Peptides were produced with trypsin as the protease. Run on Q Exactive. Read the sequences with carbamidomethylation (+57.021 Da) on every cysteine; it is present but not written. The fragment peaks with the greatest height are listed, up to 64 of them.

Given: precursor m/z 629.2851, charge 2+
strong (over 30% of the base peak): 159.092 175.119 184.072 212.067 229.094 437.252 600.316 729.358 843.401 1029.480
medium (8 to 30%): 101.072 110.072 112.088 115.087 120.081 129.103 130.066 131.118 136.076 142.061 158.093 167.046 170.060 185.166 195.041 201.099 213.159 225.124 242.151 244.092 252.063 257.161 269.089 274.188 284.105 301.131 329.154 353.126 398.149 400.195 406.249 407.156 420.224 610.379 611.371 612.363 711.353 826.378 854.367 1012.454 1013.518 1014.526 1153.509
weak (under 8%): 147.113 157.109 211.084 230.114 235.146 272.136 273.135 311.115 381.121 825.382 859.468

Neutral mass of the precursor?
1256.556 Da, the result of (m/z minus 1.00728) times 2.

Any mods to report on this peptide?
No, nothing to report.

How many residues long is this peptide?
Number of residues: 9.

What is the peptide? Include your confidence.
NNWNEYYVR [high]

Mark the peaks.
mz,ion
112.088,imm R-NH3
136.076,imm Y
157.109,y(1)-H2O
158.093,y(1)-NH3
159.092,imm W
175.119,y(1)
201.099,a(2)
211.084,b(2)-H2O
212.067,b(2)-NH3
229.094,b(2)
244.092,int. NE
257.161,y(2)-NH3
273.135,int. NW-CO
274.188,y(2)
301.131,int. NW
398.149,b(3)-NH3
407.156,int. NEY
420.224,y(3)-NH3
437.252,y(3)
600.316,y(4)
711.353,y(5)-H2O
729.358,y(5)
826.378,y(6)-NH3
843.401,y(6)
1012.454,y(7)-NH3
1029.480,y(7)